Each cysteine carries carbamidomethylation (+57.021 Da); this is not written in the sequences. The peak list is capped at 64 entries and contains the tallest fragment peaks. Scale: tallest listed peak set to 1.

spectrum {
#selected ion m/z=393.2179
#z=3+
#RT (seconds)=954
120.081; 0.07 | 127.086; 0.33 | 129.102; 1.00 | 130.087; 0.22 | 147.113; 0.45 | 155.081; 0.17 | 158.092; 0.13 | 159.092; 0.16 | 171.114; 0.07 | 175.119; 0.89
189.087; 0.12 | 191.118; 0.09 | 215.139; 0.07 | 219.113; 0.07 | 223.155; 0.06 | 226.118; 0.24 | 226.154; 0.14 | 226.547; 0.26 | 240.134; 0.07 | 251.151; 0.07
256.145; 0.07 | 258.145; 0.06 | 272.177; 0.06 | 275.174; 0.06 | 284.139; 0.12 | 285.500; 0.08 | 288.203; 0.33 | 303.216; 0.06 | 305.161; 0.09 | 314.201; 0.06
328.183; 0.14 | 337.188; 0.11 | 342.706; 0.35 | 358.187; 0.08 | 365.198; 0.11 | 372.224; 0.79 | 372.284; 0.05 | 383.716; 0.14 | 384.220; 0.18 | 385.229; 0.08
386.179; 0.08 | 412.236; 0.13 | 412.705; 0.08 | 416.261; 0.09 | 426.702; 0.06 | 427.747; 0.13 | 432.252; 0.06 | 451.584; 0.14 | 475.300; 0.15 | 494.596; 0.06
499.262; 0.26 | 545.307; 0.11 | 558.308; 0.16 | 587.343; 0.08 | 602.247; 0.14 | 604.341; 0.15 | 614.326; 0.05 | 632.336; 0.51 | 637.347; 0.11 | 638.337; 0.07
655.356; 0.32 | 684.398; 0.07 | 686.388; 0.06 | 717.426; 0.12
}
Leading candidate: KWIEM(ox)AQKK
How sure: weak, 40%
Precursor neutral mass: 1176.632 Da
Peak identities: 147.113 y1 | 158.092 b2^2 | 129.102 y1-18 | 130.087 y1-17 | 686.388 y6-64 | 159.092 imm. W

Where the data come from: The sample was obtained from Fervidobacterium pennivorans DSM 9078. Conditions of this sample: strain: DSM 9078; genome: CP003260. The enzyme used for digestion was trypsin. Data were collected on Orbitrap Exploris 480.